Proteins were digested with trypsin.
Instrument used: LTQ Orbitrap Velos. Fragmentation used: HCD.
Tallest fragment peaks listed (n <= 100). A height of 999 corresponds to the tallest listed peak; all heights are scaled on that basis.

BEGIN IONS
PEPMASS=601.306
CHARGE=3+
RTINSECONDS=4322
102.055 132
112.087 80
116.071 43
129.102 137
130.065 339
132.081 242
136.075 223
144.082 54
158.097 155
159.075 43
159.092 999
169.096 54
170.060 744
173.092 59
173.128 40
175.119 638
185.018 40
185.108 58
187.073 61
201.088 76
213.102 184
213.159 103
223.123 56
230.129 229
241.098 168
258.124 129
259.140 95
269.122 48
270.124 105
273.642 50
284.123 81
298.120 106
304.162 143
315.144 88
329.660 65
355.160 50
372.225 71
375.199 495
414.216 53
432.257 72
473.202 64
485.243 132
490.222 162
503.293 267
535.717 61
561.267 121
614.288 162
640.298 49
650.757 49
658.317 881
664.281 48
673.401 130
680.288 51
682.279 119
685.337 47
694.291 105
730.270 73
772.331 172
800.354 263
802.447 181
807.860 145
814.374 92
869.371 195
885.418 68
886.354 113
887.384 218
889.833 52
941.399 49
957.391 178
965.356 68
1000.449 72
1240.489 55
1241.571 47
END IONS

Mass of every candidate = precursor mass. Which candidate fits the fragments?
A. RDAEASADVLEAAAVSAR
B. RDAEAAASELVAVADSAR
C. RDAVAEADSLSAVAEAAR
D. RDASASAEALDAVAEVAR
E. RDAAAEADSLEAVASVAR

The answer is RDAAAEADSLEAVASVAR, option E.

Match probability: 0.99
Matched peaks: 102.055 = E immonium, 112.087 = R-NH3 immonium, 175.119 = y1, 414.216 = b4, 432.257 = y4, 485.243 = b5, 503.293 = y5, 614.288 = b6, 673.401 = y7, 800.354 = b8, 802.447 = y8, 869.371 = b9-H2O, 887.384 = b9